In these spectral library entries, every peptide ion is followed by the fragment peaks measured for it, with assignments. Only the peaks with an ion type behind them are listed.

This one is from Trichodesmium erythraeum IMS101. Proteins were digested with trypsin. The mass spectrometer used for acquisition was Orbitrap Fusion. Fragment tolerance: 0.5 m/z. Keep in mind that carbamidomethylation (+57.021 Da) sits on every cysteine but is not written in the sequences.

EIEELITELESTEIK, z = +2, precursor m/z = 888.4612
m/z=215.12 y=78 ion=a2
m/z=225.14 y=36 ion=b2-H2O
m/z=243.11 y=63 ion=b2
m/z=260.16 y=28 ion=y2
m/z=344.11 y=77 ion=a3
m/z=354.14 y=83 ion=b3-H2O
m/z=372.18 y=75 ion=b3
m/z=373.17 y=21 ion=b3 iso1
m/z=389.21 y=25 ion=y3
m/z=473.20 y=29 ion=a4 or y4-NH3
m/z=483.21 y=32 ion=b4-H2O
m/z=490.30 y=39 ion=y4
m/z=501.22 y=68 ion=b4
m/z=502.16 y=23 ion=b4 iso1
m/z=577.27 y=75 ion=y5
m/z=586.27 y=56 ion=a5
m/z=596.30 y=26 ion=b5-H2O
m/z=614.37 y=47 ion=b5
m/z=706.37 y=46 ion=y6
m/z=707.39 y=20 ion=y6 iso1
m/z=727.36 y=21 ion=b6
m/z=819.41 y=51 ion=y7
m/z=948.47 y=32 ion=y8
m/z=1049.45 y=100 ion=y9
m/z=1162.56 y=76 ion=y10
m/z=1163.56 y=39 ion=y10 iso1
m/z=1275.68 y=28 ion=y11
Reliability: 99%